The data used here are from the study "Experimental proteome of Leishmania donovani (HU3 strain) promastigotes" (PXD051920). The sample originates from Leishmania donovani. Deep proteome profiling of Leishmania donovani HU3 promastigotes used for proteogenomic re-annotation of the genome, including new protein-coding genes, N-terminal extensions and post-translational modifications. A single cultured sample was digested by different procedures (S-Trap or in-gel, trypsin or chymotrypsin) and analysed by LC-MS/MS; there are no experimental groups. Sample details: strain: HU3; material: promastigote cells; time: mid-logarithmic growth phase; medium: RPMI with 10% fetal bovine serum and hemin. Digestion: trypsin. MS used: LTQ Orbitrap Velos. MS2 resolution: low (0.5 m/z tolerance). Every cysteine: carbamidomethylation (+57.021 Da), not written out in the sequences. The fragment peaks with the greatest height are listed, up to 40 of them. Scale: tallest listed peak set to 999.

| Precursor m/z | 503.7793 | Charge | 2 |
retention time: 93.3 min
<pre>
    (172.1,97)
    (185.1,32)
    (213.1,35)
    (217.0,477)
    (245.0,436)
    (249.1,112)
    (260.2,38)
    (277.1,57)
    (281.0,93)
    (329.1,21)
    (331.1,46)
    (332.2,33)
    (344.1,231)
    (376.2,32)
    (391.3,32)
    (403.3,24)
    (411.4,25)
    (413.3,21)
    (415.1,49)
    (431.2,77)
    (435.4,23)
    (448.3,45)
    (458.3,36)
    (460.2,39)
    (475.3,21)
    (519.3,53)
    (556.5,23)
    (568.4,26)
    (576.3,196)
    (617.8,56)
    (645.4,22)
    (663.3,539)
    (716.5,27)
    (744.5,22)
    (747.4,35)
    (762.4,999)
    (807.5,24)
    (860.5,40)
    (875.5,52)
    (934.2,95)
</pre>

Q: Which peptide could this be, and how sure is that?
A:
  MLVSGAGMIK (secure, 99%)

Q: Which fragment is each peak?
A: a(2) 217.0, b(2) 245.0, y(2) 260.2, b(3) 344.1, y(3) 391.3, a(4) 403.3, b(4)-H2O 413.3, y(4) 448.3, a(5) 460.2, y(5) 519.3, y(6) 576.3, y(7) 663.3, y(8)-H2O 744.5, b(8) 747.4, y(8) 762.4, b(9) 860.5, y(9) 875.5

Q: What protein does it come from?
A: Chaperonin TCP20, putative (CGC21_33705, E9BBL4), residues 46 to 55; number of other genes with the same peptide: 4.

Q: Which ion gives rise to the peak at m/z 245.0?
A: The ion b(2) accounts for m/z 245.0: the first 2 residues (ML), charge 1+.